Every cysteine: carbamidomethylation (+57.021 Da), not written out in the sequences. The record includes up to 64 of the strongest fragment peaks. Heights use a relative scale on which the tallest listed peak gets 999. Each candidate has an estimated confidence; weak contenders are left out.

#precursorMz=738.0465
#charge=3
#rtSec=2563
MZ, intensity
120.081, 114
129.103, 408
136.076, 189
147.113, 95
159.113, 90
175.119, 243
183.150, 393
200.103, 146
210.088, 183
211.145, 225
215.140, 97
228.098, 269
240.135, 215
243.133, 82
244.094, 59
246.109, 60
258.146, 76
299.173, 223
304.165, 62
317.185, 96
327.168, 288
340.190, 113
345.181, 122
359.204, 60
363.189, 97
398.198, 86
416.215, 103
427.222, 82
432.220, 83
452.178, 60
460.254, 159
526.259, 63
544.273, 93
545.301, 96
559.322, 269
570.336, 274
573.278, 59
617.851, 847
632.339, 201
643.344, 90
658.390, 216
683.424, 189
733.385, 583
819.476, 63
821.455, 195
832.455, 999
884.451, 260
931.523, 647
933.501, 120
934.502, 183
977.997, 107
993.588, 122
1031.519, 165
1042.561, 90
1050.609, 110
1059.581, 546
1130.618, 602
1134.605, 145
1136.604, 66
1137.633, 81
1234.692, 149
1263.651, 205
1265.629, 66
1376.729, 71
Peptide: EKFGEEVKEDSLYVVAVDR (prob. 0.90)
PTMs: none | Theoretical neutral mass: 2211.1059 Da | Intensity explained: 15% | Bond coverage: 7 of 18 | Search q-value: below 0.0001 | Organism: Arabidopsis thaliana | Observed mass: 2211.118 Da
Assigned peaks: 120.081 (imm. F), 136.076 (imm. Y), 175.119 (y(1)), 240.135 (b(2)-H2O), 258.146 (b(2)), 460.254 (y(4)), 559.322 (y(5)), 658.390 (y(6)), 821.455 (y(7)), 977.997 (y(17)^2), 1136.604 (y(10))
Probable co-eluting peptide: ASSVAQVVTSLQER (2+), giving 246.109 (b(3)), 304.165 (y(2)), 345.181 (b(4)), 416.215 (b(5)), 432.220 (y(3)), 544.273 (b(6)), 632.339 (y(5)), 643.344 (b(7)), 733.385 (y(6)), 832.455 (y(7)), 931.523 (y(8)), 1059.581 (y(9)), 1130.618 (y(10))

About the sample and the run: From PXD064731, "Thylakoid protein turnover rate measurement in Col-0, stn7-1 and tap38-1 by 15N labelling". Species of origin: Arabidopsis thaliana. Sample details: strain: Col-0; genotype: wild type; treatment: 15N metabolic labelling. Protein cleavage by trypsin. Measured on Orbitrap Exploris 240 (HCD).